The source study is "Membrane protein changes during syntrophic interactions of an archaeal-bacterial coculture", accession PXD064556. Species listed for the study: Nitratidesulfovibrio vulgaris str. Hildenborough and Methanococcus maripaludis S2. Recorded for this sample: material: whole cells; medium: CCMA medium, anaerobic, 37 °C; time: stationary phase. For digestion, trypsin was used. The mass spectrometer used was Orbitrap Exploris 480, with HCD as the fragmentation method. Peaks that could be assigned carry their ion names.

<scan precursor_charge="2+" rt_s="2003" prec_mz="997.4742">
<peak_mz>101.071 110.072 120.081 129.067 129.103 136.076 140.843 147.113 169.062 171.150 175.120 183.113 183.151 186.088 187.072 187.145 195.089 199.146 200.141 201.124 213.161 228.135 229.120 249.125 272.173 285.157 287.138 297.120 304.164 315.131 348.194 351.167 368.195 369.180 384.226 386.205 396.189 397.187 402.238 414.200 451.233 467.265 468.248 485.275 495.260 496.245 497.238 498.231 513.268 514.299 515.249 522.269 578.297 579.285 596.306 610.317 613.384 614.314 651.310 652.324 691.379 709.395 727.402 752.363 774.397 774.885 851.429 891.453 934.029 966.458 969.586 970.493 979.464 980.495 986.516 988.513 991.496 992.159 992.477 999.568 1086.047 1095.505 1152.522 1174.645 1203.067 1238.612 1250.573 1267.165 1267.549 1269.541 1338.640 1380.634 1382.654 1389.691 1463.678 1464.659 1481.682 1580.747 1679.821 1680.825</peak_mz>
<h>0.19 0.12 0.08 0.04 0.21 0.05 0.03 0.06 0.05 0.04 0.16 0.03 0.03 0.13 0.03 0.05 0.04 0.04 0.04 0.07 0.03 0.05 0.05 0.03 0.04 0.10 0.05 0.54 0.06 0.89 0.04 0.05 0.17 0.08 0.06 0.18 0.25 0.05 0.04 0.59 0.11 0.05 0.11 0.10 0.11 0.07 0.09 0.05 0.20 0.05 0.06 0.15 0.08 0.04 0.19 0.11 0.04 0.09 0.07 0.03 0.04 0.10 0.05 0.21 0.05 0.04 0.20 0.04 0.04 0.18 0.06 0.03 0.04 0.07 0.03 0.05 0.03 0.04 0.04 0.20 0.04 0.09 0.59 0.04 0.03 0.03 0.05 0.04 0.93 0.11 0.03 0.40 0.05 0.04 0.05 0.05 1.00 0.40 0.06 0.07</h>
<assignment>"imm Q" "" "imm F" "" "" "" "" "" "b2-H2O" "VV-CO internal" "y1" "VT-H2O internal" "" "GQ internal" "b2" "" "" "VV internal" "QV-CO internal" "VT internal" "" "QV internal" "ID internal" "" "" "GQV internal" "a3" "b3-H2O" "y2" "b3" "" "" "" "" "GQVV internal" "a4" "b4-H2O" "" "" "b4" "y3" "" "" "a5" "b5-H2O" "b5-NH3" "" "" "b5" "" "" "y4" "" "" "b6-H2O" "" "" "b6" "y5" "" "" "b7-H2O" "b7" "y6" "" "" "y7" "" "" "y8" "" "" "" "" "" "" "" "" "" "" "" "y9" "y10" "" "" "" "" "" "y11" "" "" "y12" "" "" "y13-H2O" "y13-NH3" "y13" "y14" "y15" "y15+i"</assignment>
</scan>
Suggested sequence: EGQVVTIDGEDVTEAFER
Confidence: near certain, 99%
Modifications: none; Formula: C84H132N22O34; Monoisotopic mass: 1992.9276 Da; Mass error: +3.1 ppm; Share of listed intensity explained: 74%; Backbone bonds with an ion: 16 of 17; Protein: Uncharacterized protein (DVU_0037, Q72G24); Residues: 57-74; Species: Nitratidesulfovibrio vulgaris